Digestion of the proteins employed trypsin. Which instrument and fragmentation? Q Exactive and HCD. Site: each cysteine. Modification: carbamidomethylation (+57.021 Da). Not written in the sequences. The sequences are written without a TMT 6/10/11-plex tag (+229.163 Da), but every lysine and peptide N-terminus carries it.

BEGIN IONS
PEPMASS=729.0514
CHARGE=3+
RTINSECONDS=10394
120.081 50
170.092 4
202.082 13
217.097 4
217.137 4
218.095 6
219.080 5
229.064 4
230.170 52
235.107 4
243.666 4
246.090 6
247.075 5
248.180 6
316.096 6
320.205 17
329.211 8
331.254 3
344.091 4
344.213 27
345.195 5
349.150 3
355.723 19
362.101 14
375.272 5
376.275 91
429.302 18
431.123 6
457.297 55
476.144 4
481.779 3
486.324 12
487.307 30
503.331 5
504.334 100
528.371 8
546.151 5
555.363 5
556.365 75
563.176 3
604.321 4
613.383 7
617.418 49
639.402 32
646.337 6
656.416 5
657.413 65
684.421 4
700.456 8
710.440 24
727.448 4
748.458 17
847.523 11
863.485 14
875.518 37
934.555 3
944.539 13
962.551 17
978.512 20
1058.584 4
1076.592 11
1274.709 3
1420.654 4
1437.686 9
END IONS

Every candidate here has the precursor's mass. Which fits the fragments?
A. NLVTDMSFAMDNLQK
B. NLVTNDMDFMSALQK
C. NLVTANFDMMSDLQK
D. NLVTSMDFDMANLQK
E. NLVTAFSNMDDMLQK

Answer: E

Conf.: 0.99
Interpreted peaks: 120.081: imm. F; 202.082: SN internal; 217.097: FS-H2O internal; 218.095: NM-CO internal; 219.080: MD-CO internal; 230.170: tag ion; 235.107: FS internal; 246.090: NM internal; 247.075: MD internal; 344.213: b1; 349.150: FSN internal; 362.101: MDD internal; 376.275: y1; 429.302: a2; 457.297: b2; 476.144: NMDD internal; 486.324: y2-H2O; 487.307: y2-NH3; 504.334: y2; 528.371: a3; 556.365: b3; 617.418: y3; 639.402: b4-H2O; 657.413: b4; 710.440: b5-H2O; 748.458: y4; 847.523: a6; 863.485: y5; 875.518: b6; 934.555: a7; 944.539: b7-H2O; 962.551: b7; 978.512: y6; 1058.584: b8-H2O; 1076.592: b8; 1420.654: b11-NH3; 1437.686: b11